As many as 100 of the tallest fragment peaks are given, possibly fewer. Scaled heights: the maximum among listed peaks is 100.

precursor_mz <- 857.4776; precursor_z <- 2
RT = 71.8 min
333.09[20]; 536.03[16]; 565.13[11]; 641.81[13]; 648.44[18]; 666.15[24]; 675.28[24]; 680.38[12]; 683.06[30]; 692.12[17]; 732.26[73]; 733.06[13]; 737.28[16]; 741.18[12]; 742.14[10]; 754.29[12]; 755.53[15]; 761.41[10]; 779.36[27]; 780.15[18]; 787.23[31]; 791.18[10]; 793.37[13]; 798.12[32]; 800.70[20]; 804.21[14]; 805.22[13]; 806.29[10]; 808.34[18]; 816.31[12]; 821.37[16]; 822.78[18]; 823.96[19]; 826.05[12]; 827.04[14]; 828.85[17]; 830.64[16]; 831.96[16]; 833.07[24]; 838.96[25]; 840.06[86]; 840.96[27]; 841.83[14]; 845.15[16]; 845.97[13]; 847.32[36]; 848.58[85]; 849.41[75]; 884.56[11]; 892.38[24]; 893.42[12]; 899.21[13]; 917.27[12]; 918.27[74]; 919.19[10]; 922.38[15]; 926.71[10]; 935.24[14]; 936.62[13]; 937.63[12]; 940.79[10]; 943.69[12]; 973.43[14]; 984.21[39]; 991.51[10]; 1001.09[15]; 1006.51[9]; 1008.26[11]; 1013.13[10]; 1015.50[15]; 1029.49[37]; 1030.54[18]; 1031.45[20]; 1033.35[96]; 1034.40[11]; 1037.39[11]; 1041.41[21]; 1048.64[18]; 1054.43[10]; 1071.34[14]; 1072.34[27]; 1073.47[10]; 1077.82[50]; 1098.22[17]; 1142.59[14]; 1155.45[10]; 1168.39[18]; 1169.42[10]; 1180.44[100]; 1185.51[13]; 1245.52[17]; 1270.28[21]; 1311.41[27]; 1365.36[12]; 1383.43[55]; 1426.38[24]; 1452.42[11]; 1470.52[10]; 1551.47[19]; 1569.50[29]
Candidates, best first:
- QLLNCLHIITLYNR: 99%
Mods: none
Calculated monoisotopic mass: 1712.9396 Da
Error: +0.6 ppm
Matched intensity: 15%
Backbone bonds with an ion: 9 of 13
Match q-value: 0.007
Measured neutral mass: 1712.941 Da
Order not shown by the fragments: L11-R14
Ion assignments: 565.13 -> y4 | 666.15 -> y5 | 680.38 -> y11^2 | 779.36 -> y6 | 793.37 -> y13^2 | 848.58 -> parent-H2O^2 | 892.38 -> y7 | 893.42 -> y7 M+1 | 935.24 -> b8 | 1029.49 -> y8 | 1031.45 -> b9-NH3 | 1048.64 -> b9 | 1142.59 -> y9 | 1245.52 -> y10

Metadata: enzyme=trypsin. Fragmentation by CID. The fragment scans are low resolution (about ±0.5 m/z).